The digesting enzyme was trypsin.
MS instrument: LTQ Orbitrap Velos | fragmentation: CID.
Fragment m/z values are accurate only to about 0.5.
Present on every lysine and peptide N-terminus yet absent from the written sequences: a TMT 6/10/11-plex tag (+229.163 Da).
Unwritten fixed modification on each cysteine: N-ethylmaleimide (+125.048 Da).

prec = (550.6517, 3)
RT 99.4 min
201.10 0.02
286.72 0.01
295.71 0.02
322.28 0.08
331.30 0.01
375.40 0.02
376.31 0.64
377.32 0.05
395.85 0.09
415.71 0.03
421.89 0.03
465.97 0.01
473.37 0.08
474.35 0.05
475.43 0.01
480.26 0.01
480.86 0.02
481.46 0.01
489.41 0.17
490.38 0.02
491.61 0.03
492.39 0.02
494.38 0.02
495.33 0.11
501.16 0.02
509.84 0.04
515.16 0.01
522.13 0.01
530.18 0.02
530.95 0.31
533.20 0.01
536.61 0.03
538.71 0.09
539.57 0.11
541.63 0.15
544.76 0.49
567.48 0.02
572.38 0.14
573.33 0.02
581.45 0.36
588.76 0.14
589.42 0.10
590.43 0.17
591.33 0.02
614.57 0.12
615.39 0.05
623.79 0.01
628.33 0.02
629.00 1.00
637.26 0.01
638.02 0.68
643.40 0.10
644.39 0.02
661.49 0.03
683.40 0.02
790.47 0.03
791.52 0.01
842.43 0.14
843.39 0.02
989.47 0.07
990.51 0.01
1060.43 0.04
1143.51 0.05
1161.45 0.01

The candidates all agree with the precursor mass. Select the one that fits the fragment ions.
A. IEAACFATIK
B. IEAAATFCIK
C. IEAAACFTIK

The peptide is IEAACFATIK (A). b and y ion matches: 12 for A, 5 for B and 8 for C.

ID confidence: 99%
Annotated peaks: y1 376.31; y2 489.41; y3 590.43; y3++ 295.71; y4 661.49; b4 614.57; b5 842.43; b5++ 421.89; b6 989.47; b6++ 495.33; b7 1060.43; b7++ 530.95; b8++ 581.45; b9++ 638.02; y4-H2O 643.40; y5-H2O 790.47; y5-H2O++ 395.85; y6-H2O++ 509.84; b8-H2O 1143.51; b9-H2O++ 629.00; y3-H2O or b8-H2O++ 572.38; precursor-H2O+++ 544.76; y1 isotope 377.32; y2 isotope 490.38; y3 isotope 591.33; b4 isotope 615.39; y4-H2O isotope 644.39; y5-H2O isotope 791.52; b5 isotope 843.39; b6 isotope 990.51